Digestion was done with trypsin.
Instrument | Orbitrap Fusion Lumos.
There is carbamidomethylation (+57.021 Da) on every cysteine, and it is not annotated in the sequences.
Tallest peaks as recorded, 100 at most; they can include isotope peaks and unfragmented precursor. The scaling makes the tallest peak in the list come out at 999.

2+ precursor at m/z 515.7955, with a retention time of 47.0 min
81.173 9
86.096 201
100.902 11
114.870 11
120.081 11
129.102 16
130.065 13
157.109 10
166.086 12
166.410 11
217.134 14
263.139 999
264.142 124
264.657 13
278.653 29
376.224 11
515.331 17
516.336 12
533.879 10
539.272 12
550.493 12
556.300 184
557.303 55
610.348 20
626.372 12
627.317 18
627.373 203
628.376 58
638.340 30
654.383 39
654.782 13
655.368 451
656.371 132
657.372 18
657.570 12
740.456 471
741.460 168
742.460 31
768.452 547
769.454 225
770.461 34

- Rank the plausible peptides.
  {"RVWNVIPF": "98%"}

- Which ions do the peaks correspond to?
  [(263.14, "y2"), (768.45, "b6"), (740.46, "a6"), (655.37, "b5"), (769.45, "b6 M+1"), (627.37, "a5"), (86.10, "Imm-L/I"), (556.30, "b4"), (741.46, "a6 M+1"), (656.37, "b5 M+1"), (264.14, "y2 M+1"), (628.38, "a5 M+1"), (557.30, "b4 M+1"), (770.46, "b6 M+2"), (742.46, "a6 M+2"), (638.34, "b5-NH3"), (278.65, "b4(2+)"), (657.37, "b5 M+2"), (166.09, "y1"), (539.27, "b4-NH3"), (120.08, "Imm-F"), (376.22, "y3")]